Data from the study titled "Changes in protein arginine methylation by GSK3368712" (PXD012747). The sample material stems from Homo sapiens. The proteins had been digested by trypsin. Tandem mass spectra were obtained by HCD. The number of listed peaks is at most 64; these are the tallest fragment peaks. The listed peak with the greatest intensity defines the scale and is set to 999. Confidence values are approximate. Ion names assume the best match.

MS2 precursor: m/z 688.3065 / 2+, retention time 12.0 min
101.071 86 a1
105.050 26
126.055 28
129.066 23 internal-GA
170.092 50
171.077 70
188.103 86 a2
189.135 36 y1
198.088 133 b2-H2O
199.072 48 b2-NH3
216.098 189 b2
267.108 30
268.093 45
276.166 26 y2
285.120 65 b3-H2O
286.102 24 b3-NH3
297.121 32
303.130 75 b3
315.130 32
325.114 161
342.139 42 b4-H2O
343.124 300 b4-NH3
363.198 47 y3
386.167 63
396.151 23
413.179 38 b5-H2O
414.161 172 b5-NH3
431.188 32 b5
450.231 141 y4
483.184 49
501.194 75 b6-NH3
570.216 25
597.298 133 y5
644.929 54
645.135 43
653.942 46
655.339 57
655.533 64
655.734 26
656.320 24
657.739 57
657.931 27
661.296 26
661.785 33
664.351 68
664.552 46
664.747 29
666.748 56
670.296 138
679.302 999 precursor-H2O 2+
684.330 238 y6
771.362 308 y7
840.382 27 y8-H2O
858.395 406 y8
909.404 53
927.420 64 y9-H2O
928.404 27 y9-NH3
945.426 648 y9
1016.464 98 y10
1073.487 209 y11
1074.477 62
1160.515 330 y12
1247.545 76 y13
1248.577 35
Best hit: QSSGASSSSFSSSR(me)
Confidence: 99%
Formula: C53H86N18O25; Monoisotopic mass: 1374.6012 Da; Precursor mass error: -2.0 ppm; Explained intensity: 77%; Protein match: ATP-dependent RNA helicase DDX3X (DDX3X, O00571); Residues: 604-617; Stretches of unproven order: none